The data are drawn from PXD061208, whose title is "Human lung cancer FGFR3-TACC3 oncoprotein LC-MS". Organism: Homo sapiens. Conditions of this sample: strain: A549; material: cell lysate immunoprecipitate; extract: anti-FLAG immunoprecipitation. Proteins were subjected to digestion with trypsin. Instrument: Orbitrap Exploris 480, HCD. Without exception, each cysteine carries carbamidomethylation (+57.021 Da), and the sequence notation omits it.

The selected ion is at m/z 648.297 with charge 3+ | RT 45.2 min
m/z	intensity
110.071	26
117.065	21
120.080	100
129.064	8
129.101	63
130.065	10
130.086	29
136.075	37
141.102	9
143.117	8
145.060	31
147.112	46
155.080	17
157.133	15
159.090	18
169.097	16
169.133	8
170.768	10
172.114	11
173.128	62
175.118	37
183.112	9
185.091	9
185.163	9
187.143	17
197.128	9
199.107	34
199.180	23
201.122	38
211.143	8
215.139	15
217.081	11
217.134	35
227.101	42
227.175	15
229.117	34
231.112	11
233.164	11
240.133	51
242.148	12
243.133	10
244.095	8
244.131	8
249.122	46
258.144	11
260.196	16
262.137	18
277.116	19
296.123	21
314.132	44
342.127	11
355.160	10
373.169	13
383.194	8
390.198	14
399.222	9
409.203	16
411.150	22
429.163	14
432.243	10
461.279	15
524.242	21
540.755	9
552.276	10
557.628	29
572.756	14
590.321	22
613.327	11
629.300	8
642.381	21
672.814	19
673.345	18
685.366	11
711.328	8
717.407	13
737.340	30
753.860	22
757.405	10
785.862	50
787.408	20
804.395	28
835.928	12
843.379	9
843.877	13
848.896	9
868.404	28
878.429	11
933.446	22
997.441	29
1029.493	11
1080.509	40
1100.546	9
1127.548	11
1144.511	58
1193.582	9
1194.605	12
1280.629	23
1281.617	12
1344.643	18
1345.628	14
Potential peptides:
1. GSLDPESIFEMM[Oxidation]ETGKR | 0.60
2. GSLDPESIFEM[Oxidation]METGKR | 0.40
From protein: Exosome complex component RRP42 (EXOSC7, Q15024)
Location: 245-261
Labelled peaks, taking the likeliest candidate:
117.065	a2+
120.080	Imm-F
145.060	b2+
175.118	y1+
240.133	b3-H2O+
258.144	b3+
296.123	internal PES-H2O
314.132	internal PES
342.127	internal DPE
355.160	b4-H2O+
373.169	b4+
390.198	internal IFE
429.163	internal DPES
461.279	y4+
540.755	y9-CH4SO++
572.756	y9++
590.321	y5+
629.300	y10++
672.814	y11++
737.340	y12++
753.860	y13-CH4SO++
785.862	y13++
804.395	y7-CH4SO+
843.379	y14++
843.877	y14++ iso1
868.404	y7+
933.446	y8-CH4SO+
997.441	y8+
1080.509	y9-CH4SO+
1144.511	y9+
1280.629	y11-CH4SO+
1344.643	y11+